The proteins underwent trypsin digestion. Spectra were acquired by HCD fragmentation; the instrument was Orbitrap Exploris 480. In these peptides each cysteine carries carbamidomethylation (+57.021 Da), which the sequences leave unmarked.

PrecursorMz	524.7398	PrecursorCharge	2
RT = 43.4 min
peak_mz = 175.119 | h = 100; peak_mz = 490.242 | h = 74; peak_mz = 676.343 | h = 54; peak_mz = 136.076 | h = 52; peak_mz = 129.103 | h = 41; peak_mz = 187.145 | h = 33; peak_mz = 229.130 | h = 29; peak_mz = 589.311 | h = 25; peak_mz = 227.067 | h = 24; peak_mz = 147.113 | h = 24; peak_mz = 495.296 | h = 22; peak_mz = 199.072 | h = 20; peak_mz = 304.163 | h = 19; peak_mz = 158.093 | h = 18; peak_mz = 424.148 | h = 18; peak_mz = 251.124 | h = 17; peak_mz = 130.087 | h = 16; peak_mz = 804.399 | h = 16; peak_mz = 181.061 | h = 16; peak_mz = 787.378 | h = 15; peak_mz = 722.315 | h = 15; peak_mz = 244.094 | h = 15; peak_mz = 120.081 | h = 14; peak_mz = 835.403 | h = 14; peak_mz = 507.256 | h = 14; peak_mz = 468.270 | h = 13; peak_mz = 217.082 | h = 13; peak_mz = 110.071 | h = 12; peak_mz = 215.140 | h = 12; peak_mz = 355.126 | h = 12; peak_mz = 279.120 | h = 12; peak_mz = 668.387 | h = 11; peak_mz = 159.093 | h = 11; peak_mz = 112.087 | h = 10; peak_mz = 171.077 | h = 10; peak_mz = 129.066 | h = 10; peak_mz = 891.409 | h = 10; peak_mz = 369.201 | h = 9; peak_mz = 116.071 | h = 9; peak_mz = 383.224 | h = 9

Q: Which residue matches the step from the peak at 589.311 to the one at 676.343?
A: The residue mass of serine (S) is 87.032, which matches the gap of 87.032.

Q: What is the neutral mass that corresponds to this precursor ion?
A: M = (m/z − 1.00728) × 2 = 1047.465 Da.

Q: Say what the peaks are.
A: 175.119 = y1 | 490.242 = y3 | 676.343 = y5 | 589.311 = y4 | 227.067 = b2-H2O | 304.163 = y2 | 158.093 = y1-NH3 | 804.399 = y6 | 787.378 = y6-NH3 | 244.094 = int. DQ | 217.082 = a2 | 355.126 = b3-H2O | 159.093 = imm. W | 112.087 = imm. R-NH3

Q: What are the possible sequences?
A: EDQSVWER
Posterior probability: 99%